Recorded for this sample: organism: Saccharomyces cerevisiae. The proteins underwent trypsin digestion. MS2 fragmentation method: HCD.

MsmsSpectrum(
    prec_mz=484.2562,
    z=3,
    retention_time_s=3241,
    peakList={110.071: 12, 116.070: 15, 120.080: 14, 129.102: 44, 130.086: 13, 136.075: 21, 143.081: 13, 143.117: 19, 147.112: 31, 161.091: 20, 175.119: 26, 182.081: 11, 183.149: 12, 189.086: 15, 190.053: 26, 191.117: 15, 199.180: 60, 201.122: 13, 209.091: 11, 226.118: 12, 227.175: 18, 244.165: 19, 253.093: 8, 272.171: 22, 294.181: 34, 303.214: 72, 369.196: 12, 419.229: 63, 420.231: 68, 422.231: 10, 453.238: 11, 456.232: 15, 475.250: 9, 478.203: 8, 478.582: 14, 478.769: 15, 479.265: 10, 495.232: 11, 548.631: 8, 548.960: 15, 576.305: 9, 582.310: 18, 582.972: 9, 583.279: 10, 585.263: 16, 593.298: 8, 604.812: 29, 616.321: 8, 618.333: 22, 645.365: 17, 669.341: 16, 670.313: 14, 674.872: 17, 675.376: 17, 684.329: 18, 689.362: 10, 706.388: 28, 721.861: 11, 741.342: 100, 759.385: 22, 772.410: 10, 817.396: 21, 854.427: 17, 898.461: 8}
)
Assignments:
  182.081 y(1)
  706.388 y(6)
  422.231 y(7)²⁺
  478.769 y(8)²⁺
  604.812 y(10)²⁺
  495.232 b(4)
  689.362 y(6)-NH3
  226.118 b(2)-NH3
  478.203 b(4)-NH3
  576.305 b(10)-NH3²⁺
  478.582 precursor-NH3³⁺
  110.071 imm(H)
  136.075 imm(Y)
Match: NKHDLHLRPGTY
Conf.: 0.99
Competing matches: n/a
Modifications: none
Formula: C64H99N21O18
Monoisotopic mass: 1449.7477 Da
Error: -0.6 ppm
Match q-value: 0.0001
Measured neutral mass: 1449.747 Da